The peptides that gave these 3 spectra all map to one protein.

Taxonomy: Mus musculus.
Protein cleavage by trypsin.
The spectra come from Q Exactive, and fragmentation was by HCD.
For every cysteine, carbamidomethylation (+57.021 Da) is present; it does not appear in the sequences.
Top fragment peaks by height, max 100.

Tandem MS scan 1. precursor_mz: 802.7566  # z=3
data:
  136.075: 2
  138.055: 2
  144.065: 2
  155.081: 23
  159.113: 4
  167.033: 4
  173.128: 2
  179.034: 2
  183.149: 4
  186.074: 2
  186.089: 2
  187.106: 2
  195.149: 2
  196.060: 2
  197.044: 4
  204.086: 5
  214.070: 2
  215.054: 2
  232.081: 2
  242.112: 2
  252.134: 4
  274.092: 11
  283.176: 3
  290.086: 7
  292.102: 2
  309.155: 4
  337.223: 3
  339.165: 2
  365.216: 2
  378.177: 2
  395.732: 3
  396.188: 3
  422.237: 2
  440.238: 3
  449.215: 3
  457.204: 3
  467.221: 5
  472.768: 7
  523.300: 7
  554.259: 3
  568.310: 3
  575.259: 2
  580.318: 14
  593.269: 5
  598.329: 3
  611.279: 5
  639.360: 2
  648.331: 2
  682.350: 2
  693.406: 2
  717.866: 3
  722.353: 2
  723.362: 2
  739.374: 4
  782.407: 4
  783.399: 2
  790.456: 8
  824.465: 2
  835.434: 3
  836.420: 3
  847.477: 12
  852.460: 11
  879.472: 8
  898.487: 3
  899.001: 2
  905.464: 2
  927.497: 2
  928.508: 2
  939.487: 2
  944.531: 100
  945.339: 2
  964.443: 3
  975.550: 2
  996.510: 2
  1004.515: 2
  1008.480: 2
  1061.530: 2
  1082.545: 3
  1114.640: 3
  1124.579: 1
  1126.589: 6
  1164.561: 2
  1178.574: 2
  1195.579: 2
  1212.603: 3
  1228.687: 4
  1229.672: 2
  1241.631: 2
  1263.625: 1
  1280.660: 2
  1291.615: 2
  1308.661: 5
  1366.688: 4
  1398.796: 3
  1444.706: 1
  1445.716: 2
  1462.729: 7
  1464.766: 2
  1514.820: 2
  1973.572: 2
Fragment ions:
523.300 y5
580.318 y6 +G
693.406 y7 +I
790.456 y8 +P
395.732 y8++
847.477 y9 +G
944.531 y10 +P
472.768 y10++
1114.640 y12 +GL
1228.687 y13 +N
1398.796 y15 +GL
898.487 y19++
1126.589 y25++
155.081 b2 +GP
252.134 b3 +P
309.155 b4 +G
396.188 b5 +S
467.221 b6 +A
611.279 b8 +GS
1008.480 b12
1178.574 b14 +GL
1462.729 b17 +NGL
927.497 y10-NH3
378.177 b5-H2O
449.215 b6-H2O
593.269 b8-H2O
1444.706 b17-H2O
1445.716 b17-NH3
723.362 b17-NH3++
905.464 b21-NH3++
242.112 int(PGS)
283.176 int(PGK)
339.165 int(PPGS)
365.216 int(LPGP)
422.237 int(PGPIG)
457.204 int(PGSAGS)
568.310 int(PGKDGL)
928.508 y10-NH3 13C
Best candidate: GPPGSAGSPGKDGLNGLPGPIGPPGPR (confidence 99%)

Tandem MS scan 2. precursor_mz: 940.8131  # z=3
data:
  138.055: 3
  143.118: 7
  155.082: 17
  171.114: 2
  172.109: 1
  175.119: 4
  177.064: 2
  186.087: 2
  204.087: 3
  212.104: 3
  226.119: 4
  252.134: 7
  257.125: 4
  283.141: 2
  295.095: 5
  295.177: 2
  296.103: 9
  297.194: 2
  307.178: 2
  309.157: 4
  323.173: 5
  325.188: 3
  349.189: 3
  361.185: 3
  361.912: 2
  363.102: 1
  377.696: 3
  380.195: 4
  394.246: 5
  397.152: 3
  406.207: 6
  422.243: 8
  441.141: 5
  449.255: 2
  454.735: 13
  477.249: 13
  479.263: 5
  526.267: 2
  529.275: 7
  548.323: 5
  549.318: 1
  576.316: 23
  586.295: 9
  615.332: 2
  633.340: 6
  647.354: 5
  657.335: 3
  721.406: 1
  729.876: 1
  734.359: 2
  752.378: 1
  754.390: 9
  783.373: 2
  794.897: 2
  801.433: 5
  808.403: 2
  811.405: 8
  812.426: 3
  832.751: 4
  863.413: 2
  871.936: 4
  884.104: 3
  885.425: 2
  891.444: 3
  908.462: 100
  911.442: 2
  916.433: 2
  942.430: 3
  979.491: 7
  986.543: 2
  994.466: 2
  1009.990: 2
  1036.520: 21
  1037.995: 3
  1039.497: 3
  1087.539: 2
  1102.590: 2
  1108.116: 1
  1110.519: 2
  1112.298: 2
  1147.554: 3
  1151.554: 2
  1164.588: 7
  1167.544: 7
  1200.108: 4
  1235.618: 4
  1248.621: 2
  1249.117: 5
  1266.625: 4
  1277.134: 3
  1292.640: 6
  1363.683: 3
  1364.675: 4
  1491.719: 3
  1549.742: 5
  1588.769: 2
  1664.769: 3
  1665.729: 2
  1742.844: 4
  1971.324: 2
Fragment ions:
175.119 y1 +R
361.185 y3 +GE
529.275 y5 +PA
586.295 y6 +G
657.335 y7 +A
754.390 y8 +P
377.696 y8++
811.405 y9 +G
406.207 y9++
908.462 y10 +P
454.735 y10++
979.491 y11 +A
1036.520 y12 +G
1164.588 y13 +Q
1235.618 y14 +A
1292.640 y15 +G
1363.683 y16 +A
1549.742 y18 +GE
1664.769 y19 +D
1037.995 y24++
1087.539 y25++ +V
1248.621 y29++
1277.134 y30++ +G
884.104 y31+++ +P
171.114 b2 +GL
325.188 b4 +PG
422.243 b5 +P
576.316 b7 +PG
647.354 b8 +A
891.444 y10-NH3
1147.554 y13-NH3
916.433 y21-H2O++
307.178 b4-H2O
143.118 a2
297.194 a4
394.246 a5
548.323 a7
155.082 int(PG)
186.087 int(QG)
226.119 int(PGA)
252.134 int(PGP)
257.125 int(GAQ)
283.141 int(GPAG)
309.157 int(GPPG)
323.173 int(PPGA)
349.189 int(PGPP)
380.195 int(PGPAG)
477.249 int(PGPPGA)
479.263 int(PPGAVG)
526.267 int(PAGKDG)
1249.117 y29++ 13C
1364.675 y16 13C
Best candidate: GLPGPPGAVGPAGKDGEAGAQGAPGPAGPAGER (confidence 99%)

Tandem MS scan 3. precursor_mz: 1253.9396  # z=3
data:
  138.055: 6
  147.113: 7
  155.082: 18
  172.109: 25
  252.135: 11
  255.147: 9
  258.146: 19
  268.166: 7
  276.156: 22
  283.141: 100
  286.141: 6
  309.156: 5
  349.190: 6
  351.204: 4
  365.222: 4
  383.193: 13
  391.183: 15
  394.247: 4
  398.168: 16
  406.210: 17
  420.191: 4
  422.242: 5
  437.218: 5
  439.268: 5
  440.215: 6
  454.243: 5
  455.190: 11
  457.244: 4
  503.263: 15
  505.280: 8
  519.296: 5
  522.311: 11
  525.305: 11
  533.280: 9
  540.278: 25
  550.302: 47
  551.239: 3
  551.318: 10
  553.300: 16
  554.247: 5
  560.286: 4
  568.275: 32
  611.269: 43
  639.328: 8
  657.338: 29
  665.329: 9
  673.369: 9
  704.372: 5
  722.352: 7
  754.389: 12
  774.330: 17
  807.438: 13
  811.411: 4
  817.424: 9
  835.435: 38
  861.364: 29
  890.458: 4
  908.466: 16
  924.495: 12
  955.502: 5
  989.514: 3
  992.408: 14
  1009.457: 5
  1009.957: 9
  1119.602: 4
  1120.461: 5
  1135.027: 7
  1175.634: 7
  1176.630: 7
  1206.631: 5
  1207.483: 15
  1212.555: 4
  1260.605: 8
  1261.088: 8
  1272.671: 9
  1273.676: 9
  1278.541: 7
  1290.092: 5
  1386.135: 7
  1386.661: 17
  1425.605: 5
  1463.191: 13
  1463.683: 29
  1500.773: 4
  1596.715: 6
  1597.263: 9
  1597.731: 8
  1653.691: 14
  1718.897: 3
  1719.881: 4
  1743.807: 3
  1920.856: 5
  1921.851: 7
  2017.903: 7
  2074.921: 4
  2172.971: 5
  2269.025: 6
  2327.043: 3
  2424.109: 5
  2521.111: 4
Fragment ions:
147.113 y1 +K
276.156 y2 +E
391.183 y3 +D
554.247 y4 +Y
611.269 y5 +G
774.330 y6 +Y
861.364 y7 +S
992.408 y8 +M
1120.461 y9 +Q
1207.483 y10 +S
1278.541 y11 +A
1425.605 y12 +F
1653.691 y15 +GGN
1920.856 y18 +PGL
2017.903 y19 +P
1009.457 y19++
2074.921 y20 +G
2269.025 y22 +PP
1135.027 y22++
1386.135 y28++
1463.191 y30++ +PG
286.141 b3 +DGI
383.193 b4 +P
440.215 b5 +G
568.275 b6 +Q
665.329 b7 +P
722.352 b8 +G
835.435 b9 +L
989.514 b11 +PG
817.424 b9-H2O
258.146 a3
540.278 a6
807.438 a9
252.135 int(PGP)
268.166 int(GIP)
283.141 int(PGQ)
309.156 int(GPPG)
349.190 int(PGPP)
365.222 int(PGLP)
406.210 int(PGPPG)
420.191 int(NFAS)
422.242 int(PGLPG)
437.218 int(PGQPG)
503.263 int(PGPPGP)
519.296 int(PGLPGP)
550.302 int(PGQPGL)
1009.957 y19++ 13C
1463.683 y30++ 13C
1921.851 y18 13C
Best candidate: DGIPGQPGLPGPPGPPGPPGPPGLGGNFASQMSYGYDEK (confidence 99%)

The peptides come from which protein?
Collagen alpha-1(I) chain (Col1a1, P11087).

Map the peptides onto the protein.
DGIPGQPGLPGPPGPPGPPGPPGLGGNFASQMSYGYDEK (122-160), GLPGPPGAVGPAGKDGEAGAQGAPGPAGPAGER (588-620), GPPGSAGSPGKDGLNGLPGPIGPPGPR (1131-1157).

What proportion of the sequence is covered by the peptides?
7% of the sequence (99 out of 1453 residues).